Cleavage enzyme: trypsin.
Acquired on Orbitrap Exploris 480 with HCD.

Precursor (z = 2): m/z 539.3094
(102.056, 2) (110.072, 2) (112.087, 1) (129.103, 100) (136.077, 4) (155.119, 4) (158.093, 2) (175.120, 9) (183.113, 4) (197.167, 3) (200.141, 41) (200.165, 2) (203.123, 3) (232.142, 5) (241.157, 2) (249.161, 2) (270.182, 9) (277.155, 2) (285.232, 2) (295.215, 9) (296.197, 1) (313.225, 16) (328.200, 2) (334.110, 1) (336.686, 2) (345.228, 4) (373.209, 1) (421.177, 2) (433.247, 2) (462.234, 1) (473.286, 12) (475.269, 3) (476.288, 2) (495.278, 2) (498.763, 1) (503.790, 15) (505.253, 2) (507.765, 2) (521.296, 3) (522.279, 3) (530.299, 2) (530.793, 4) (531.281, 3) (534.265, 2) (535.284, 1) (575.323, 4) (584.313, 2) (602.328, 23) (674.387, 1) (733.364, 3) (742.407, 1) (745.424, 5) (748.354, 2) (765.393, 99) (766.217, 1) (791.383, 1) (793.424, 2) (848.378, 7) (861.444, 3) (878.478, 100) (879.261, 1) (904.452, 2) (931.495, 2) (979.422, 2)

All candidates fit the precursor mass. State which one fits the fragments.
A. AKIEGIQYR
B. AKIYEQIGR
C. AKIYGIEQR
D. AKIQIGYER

Option B: AKIYEQIGR. Matched b and y ions stand at 6 for A, 11 for B, 8 for C and 6 for D.

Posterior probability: 99%
Labelled peaks: y7 878.478, y6 765.393, b2 200.141, y5 602.328, b3 313.225, y8++ 503.790, y4 473.286, b3-H2O 295.215, y1 175.120, y2 232.142, b2-NH3 183.113, prec-NH3++ 530.793, y3 345.228, Imm-Y 136.077, y7-NH3 861.444, internal-IY-CO 249.161, b4 476.288, Imm-E 102.056, y8-NH3++ 495.278, a3 285.232, y1-NH3 158.093, y5-H2O 584.313, internal-IY 277.155, internal-YEQ 421.177, prec-H2O++ 530.299, y3-NH3 328.200, b3-NH3 296.197, Imm-R-NH3 112.087